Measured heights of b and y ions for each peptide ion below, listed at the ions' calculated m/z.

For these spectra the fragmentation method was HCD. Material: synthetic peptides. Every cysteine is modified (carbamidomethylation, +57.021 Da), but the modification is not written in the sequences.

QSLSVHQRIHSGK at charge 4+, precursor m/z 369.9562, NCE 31
- 147.113[17%] y_1
- 204.134[12%] y_2
- 216.098[4%] b_2
- 291.166[30%] y_3
- 321.514[37%] y_8+++
- 349.209[7%] y_6++
- 354.537[9%] y_9+++
- 383.548[33%] y_10+++
- 396.220[3%] b_10+++
- 413.238[36%] y_7++
- 421.242[8%] y_11+++
- 428.225[11%] y_4
- 444.237[12%] b_12+++
- 481.768[100%] y_8++
- 531.302[18%] y_9++
- 541.309[3%] y_5
- 574.818[57%] y_10++
- 631.360[5%] y_11++
- 825.469[17%] y_7
- 962.528[6%] y_8

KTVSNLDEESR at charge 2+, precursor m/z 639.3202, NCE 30
- 175.119[7%] y_1
- 230.150[19%] b_2
- 262.151[40%] y_2
- 329.218[13%] b_3
- 391.194[11%] y_3
- 416.250[5%] b_4
- 431.699[1%] y_7++
- 520.236[33%] y_4
- 524.749[1%] y_9++
- 530.293[2%] b_5
- 575.273[2%] y_10++
- 635.263[36%] y_5
- 643.377[6%] b_6
- 748.347[23%] y_6
- 758.404[11%] b_7
- 862.390[28%] y_7
- 887.447[4%] b_8
- 949.422[100%] y_8
- 1016.490[14%] b_9
- 1048.491[91%] y_9
- 1103.521[2%] b_10
- 1149.538[99%] y_10

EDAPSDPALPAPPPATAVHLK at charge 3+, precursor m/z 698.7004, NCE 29
- 147.113[1%] y_1
- 245.077[4%] b_2
- 260.197[1%] y_2
- 316.114[3%] b_3
- 397.256[3%] y_3
- 418.753[7%] y_8++
- 467.279[24%] y_9++
- 515.806[100%] y_10++
- 551.324[1%] y_11++
- 599.851[5%] y_12++
- 615.226[3%] b_6
- 656.393[3%] y_13++
- 740.438[4%] y_15++
- 783.316[13%] b_8
- 836.499[18%] y_8
- 889.994[2%] y_18++
- 896.400[20%] b_9
- 933.552[21%] y_9
- 1030.604[32%] y_10
- 1064.490[7%] b_11
- 1101.641[5%] y_11
- 1198.694[20%] y_12

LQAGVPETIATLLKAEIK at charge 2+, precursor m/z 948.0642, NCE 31
- 147.113[4%] y_1
- 242.150[60%] b_2
- 260.197[6%] y_2
- 313.187[12%] b_3
- 370.208[33%] b_4
- 460.277[5%] y_4
- 469.277[36%] b_5
- 588.372[7%] y_5
- 701.456[6%] y_6
- 713.929[32%] y_13++
- 791.974[4%] y_15++
- 814.540[4%] y_7
- 827.493[7%] y_16++
- 915.587[6%] y_8
- 986.624[13%] y_9
- 1099.708[4%] y_10
- 1200.756[6%] y_11
- 1329.799[2%] y_12
- 1426.852[100%] y_13
- 1582.941[2%] y_15
- 1653.979[4%] y_16

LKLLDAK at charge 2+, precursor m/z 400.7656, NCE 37
- 147.113[45%] y_1
- 218.150[100%] y_2
- 242.186[14%] b_2
- 333.177[47%] y_3
- 344.224[2%] y_6++
- 355.270[12%] b_3
- 446.261[27%] y_4
- 468.354[1%] b_4
- 559.345[40%] y_5
- 583.381[1%] b_5
- 687.440[10%] y_6